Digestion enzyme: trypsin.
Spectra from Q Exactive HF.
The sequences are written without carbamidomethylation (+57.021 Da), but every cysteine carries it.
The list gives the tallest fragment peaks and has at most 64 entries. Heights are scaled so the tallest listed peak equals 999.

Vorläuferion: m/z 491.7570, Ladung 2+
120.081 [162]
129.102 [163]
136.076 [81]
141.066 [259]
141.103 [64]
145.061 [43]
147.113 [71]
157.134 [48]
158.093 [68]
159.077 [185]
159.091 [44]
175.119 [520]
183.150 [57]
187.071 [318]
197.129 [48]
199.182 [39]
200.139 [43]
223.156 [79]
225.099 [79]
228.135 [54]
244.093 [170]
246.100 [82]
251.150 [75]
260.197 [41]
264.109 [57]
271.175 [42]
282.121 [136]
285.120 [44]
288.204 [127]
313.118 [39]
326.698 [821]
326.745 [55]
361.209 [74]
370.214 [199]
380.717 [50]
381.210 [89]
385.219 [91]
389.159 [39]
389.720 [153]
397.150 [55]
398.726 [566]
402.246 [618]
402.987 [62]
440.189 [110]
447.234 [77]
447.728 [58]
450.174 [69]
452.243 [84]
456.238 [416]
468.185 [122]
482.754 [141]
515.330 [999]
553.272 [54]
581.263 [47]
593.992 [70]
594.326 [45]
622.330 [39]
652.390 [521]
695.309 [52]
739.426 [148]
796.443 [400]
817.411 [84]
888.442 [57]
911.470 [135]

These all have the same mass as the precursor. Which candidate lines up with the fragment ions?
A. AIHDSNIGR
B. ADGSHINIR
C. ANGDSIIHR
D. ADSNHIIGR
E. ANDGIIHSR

Candidate B: ADGSHINIR. How many b and y ions does each candidate match? 3 for A, 17 for B, 3 for C, 6 for D and 3 for E.

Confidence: 0.99
Labelled peaks: y4 at 515.330, y5++ at 326.698, y3 at 402.246, y7++ at 398.726, y5 at 652.390, y1 at 175.119, y8++ at 456.238, y7 at 796.443, b2 at 187.071, y6++ at 370.214, a2 at 159.077, b3 at 244.093, y7-H2O++ at 389.720, y6 at 739.426, precursor-H2O++ at 482.754, internal GSH at 282.121, y8 at 911.470, y2 at 288.204, b5 at 468.185, a5 at 440.189, y3-NH3 at 385.219, internal HI-CO at 223.156, internal SH at 225.099, y8-H2O++ at 447.234, internal HI at 251.150, y6-H2O++ at 361.209, b5-H2O at 450.174, y1-NH3 at 158.093, y8-NH3++ at 447.728, internal GSH-H2O at 264.109, a6 at 553.272, internal IN at 228.135, b7 at 695.309, b6 at 581.263, internal GS at 145.061, internal IN-CO at 200.139, y2-NH3 at 271.175, b4-H2O at 313.118